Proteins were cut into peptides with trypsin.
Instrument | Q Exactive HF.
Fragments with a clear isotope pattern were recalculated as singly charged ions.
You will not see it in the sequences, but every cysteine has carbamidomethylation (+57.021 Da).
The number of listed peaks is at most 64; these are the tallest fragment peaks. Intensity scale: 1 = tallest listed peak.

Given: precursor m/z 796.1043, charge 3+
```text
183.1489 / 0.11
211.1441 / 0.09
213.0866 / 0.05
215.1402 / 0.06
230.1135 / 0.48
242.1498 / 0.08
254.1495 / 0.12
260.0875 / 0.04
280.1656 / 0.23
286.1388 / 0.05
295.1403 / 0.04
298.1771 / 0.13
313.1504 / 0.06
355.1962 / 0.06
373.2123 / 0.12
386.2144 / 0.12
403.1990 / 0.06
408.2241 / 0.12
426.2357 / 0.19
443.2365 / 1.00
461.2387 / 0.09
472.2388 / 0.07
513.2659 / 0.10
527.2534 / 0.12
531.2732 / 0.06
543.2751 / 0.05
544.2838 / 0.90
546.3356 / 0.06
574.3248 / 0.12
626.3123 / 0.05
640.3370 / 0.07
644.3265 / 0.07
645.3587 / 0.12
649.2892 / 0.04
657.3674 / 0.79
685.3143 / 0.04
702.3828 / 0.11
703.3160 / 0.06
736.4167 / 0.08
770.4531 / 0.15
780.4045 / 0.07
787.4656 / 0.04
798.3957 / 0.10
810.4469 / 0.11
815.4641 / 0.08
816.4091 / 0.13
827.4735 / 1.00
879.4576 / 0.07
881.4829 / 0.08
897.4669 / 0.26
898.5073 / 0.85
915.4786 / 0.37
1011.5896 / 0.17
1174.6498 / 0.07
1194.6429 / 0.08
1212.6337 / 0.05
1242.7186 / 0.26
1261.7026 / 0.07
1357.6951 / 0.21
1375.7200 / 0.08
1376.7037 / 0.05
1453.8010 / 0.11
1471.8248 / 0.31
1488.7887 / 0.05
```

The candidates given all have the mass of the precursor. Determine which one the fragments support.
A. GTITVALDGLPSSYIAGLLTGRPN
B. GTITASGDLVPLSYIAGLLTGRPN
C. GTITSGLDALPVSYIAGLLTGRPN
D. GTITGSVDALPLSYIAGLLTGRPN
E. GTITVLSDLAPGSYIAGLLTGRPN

B - GTITASGDLVPLSYIAGLLTGRPN.

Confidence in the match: very high, 99%
Ions assigned: int. PL-CO 183.1489, int. PL 211.1441, y2-NH3 213.0866, int. TI 215.1402, y2 230.1135, int. IAG 242.1498, b3-H2O 254.1495, int. SGD 260.0875, int. PLS-H2O 280.1656, int. GDL 286.1388, int. PLS 298.1771, b4-H2O 355.1962, b4 373.2123, y3 386.2144, b5-H2O 426.2357, y4 443.2365, int. PLSY 461.2387, b6-H2O 513.2659, y5-NH3 527.2534, b6 531.2732, y5 544.2838, int. PLSYI 574.3248, y6-NH3 640.3370, int. PLSYIA 645.3587, y6 657.3674, b8-H2O 685.3143, b8 703.3160, y14^2 736.4167, y7 770.4531, b9-H2O 798.3957, y8-NH3 810.4469, b9 816.4091, y8 827.4735, y9-NH3 881.4829, b10-H2O 897.4669, y9 898.5073, b10 915.4786, y10 1011.5896, y11 1174.6498, b13-H2O 1194.6429, b13 1212.6337, y12 1261.7026, b14-H2O 1357.6951, b14 1375.7200, y14-H2O 1453.8010, y14 1471.8248, b15 1488.7887